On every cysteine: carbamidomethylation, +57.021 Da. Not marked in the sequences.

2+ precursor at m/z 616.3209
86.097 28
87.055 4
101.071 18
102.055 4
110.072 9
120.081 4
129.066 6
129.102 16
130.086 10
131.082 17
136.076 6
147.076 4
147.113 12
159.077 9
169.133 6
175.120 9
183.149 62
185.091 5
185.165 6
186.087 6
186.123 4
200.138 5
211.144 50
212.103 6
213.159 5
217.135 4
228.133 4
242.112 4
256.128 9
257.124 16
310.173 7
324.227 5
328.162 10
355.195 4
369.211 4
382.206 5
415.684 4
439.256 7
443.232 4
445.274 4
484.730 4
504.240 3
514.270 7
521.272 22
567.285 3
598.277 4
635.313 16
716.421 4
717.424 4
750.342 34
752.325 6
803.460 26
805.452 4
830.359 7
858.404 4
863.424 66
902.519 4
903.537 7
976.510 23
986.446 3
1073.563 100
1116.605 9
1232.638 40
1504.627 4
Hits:
1. SAPLIDNPNYK, probability 99%
Modified residues: none
Elemental formula: C55H86N14O18
Monoisotopic mass: 1230.6245 Da
Intensity explained: 65%
Bond coverage: 8 of 10
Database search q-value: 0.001
Source protein: Calnexin (NEMVEDRAFT_v1g80092, A7RFV3)
Location: 301-311
Organism: Nematostella vectensis
Neutral mass: 1230.627 Da
Annotated peaks:
147.113	y1
310.173	y2
521.272	y4
635.313	y5
750.342	y6
863.424	y7
976.510	y8
1073.563	y9
159.077	b2
256.128	b3
369.211	b4
129.102	y1-H2O
130.086	y1-NH3
504.240	y4-NH3
131.082	a2
228.133	a3
183.149	int(PL-CO)
211.144	int(PL)
212.103	int(NP)
324.227	int(PLI)
439.256	int(PLID)
86.097	L/I immonium
87.055	N immonium
136.076	Y immonium

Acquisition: The origin of the sample is Nematostella vectensis. The peptides result from digestion with trypsin. The peptides were measured on Q Exactive. Peaks come from MaxQuant's processed lists, in which most multiply charged fragments are given as 1+.